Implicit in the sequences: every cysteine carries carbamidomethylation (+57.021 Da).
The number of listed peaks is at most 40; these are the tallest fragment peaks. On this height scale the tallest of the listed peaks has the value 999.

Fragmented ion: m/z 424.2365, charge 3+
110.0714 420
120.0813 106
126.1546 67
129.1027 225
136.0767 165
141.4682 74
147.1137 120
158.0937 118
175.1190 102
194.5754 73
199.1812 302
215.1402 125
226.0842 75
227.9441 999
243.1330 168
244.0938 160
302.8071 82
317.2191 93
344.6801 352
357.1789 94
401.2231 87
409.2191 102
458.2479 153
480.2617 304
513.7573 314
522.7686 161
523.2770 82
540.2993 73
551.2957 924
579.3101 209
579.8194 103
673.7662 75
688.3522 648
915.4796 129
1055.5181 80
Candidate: IIENLHAAAYR, 0.99
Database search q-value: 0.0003
Source protein: Cytochrome b-c1 complex subunit 2, mitochondrial (LOC101707508, G5BV89)
Protein positions: 173-183
Taxon: Heterocephalus glaber
Assignments:
110.0714 420 imm. H
120.0813 106 unknown
126.1546 67 unknown
129.1027 225 unknown
136.0767 165 imm. Y
141.4682 74 unknown
147.1137 120 unknown
158.0937 118 y1-NH3
175.1190 102 y1
194.5754 73 unknown
199.1812 302 a2
215.1402 125 int IE-CO
226.0842 75 int EN-H2O
227.9441 999 unknown
243.1330 168 int IE
244.0938 160 int EN
302.8071 82 unknown
317.2191 93 unknown
344.6801 352 y6++
357.1789 94 int IEN
401.2231 87 y7++
409.2191 102 y3
458.2479 153 y8++
480.2617 304 y4
513.7573 314 y9-H2O++
522.7686 161 y9++
523.2770 82 unknown
540.2993 73 unknown
551.2957 924 y5
579.3101 209 y10++
579.8194 103 unknown
673.7662 75 unknown
688.3522 648 y6
915.4796 129 y8
1055.5181 80 unknown

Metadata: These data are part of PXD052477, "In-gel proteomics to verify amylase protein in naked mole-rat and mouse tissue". The study covers Mus musculus and Heterocephalus glaber. The digestion used trypsin. Instrument: Orbitrap Exploris 480, HCD.